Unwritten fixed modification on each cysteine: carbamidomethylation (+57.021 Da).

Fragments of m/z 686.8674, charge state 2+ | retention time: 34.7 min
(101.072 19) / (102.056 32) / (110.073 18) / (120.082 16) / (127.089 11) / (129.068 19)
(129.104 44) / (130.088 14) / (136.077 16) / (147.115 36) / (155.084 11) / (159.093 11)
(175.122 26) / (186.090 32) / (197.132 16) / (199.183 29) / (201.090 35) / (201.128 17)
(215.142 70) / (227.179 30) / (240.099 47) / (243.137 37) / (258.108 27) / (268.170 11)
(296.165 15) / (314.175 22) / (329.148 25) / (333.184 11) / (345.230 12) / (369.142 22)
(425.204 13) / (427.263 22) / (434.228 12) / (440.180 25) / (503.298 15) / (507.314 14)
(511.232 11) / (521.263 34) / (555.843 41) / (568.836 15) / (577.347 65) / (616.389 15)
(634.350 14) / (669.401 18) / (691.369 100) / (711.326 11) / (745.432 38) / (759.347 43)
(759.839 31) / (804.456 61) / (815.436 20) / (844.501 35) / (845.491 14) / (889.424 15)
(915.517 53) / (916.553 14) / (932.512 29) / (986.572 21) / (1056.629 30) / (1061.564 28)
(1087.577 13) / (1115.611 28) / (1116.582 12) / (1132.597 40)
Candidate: EQEAAVELSQLR
Reliability: 99%
PTMs: none | Molecular formula: C57H97N17O22 | Precursor mass error: +15.2 ppm | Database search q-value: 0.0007 | Protein's organism: Homo sapiens | Cleavage: one end was not made by the enzyme
Peak assignments:
101.072 → immonium Q
102.056 → a1
175.122 → y1
240.099 → b2-H2O
258.108 → b2
329.148 → internal QEA
369.142 → b3-H2O
440.180 → b4-H2O
503.298 → y4
616.389 → y5
745.432 → y6
844.501 → y7
915.517 → y8
986.572 → y9
1115.611 → y10

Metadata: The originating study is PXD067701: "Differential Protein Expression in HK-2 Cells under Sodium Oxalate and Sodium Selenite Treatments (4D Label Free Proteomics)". The material is from Homo sapiens. Sample conditions: strain: HK-2; material: cells. Digestion of the proteins employed trypsin. The instrument in this experiment was Q Exactive; ions were fragmented by HCD.